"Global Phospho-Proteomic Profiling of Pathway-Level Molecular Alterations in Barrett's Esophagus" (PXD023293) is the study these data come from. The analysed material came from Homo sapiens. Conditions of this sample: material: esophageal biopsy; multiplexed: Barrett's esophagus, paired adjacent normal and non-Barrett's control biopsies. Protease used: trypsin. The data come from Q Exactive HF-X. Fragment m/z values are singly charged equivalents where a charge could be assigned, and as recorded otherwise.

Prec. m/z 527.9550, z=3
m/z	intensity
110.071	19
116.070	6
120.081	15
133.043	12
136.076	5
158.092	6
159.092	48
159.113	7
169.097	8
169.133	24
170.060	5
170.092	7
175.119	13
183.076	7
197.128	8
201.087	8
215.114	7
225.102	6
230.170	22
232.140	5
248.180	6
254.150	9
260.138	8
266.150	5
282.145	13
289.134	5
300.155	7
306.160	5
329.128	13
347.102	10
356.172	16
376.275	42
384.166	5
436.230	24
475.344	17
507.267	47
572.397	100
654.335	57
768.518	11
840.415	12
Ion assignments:
ion	m/z
y1 +K[TMT6plex]	376.275
y2 +V	475.344
y3 +P	572.397
y5 +PV	768.518
b2 +[Acetyl]-AS	201.087
b3 +V	300.155
b2-H2O	183.076
b3-H2O	282.145
PAP internal	266.150
C[Carbamidomethyl]PA internal	329.128
GEC[Carbamidomethyl] internal	347.102
imm C(cam)	133.043
tag ion	230.170
Top hit: [Acetyl]-ASVGEC[Carbamidomethyl]PAPVPVK[TMT6plex]
Match probability: 0.99
Chemical formula: C67[13C]4H117N16[15N]O21S; Monoisotopic mass: 1580.8435 Da; Precursor error: -0.2 ppm; Bonds covered: 6 of 12; Measured neutral mass: 1580.843 Da